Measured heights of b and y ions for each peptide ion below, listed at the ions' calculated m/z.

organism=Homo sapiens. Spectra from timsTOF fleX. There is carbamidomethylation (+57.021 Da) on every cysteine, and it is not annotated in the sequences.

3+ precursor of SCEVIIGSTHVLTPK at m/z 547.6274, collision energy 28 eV
{"mz": 248.070, "i": 40.6} b2
{"mz": 345.213, "i": 85.3} y3
{"mz": 377.113, "i": 50.3} b3
{"mz": 441.756, "i": 45.5} y8^2
{"mz": 470.267, "i": 82.5} y9^2
{"mz": 476.181, "i": 44.8} b4
{"mz": 526.809, "i": 100.0} y10^2
{"mz": 557.366, "i": 32.2} y5
{"mz": 583.351, "i": 15.4} y11^2
{"mz": 589.265, "i": 47.6} b5
{"mz": 632.885, "i": 60.2} y12^2
{"mz": 694.425, "i": 20.3} y6
{"mz": 697.406, "i": 49.7} y13^2
{"mz": 702.349, "i": 18.9} b6
{"mz": 882.504, "i": 27.3} y8
{"mz": 939.526, "i": 55.2} y9
{"mz": 1052.610, "i": 32.2} y10
{"mz": 1165.694, "i": 8.4} y11

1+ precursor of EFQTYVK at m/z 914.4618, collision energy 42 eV
{"mz": 409.245, "i": 41.2} y3
{"mz": 506.225, "i": 100.0} b4
{"mz": 510.292, "i": 76.5} y4
{"mz": 669.288, "i": 81.2} b5
{"mz": 768.356, "i": 74.1} b6

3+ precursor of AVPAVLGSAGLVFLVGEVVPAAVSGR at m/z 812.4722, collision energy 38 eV
{"mz": 329.188, "i": 54.4} y7^2
{"mz": 339.203, "i": 53.8} b4
{"mz": 378.722, "i": 6.3} y8^2
{"mz": 418.241, "i": 53.2} y4
{"mz": 428.256, "i": 27.9} y9^2
{"mz": 438.271, "i": 50.6} b5
{"mz": 489.278, "i": 76.6} y5
{"mz": 551.355, "i": 39.9} b6
{"mz": 560.315, "i": 18.4} y6
{"mz": 570.822, "i": 63.9} y12^2
{"mz": 608.377, "i": 38.0} b7
{"mz": 627.364, "i": 45.6} y13^2
{"mz": 657.368, "i": 84.8} y7
{"mz": 695.409, "i": 36.7} b8
{"mz": 700.898, "i": 53.2} y14^2
{"mz": 756.436, "i": 40.5} y8
{"mz": 766.446, "i": 37.4} b9
{"mz": 823.467, "i": 32.9} b10
{"mz": 855.505, "i": 29.7} y9
{"mz": 936.551, "i": 35.4} b11
{"mz": 984.547, "i": 31.6} y10
{"mz": 999.573, "i": 17.7} y21^2
{"mz": 1035.620, "i": 20.9} b12
{"mz": 1041.569, "i": 100.0} y11
{"mz": 1133.152, "i": 6.3} y24^2
{"mz": 1140.637, "i": 15.2} y12
{"mz": 1182.688, "i": 29.1} b13
{"mz": 1253.721, "i": 32.3} y13
{"mz": 1394.841, "i": 43.7} b15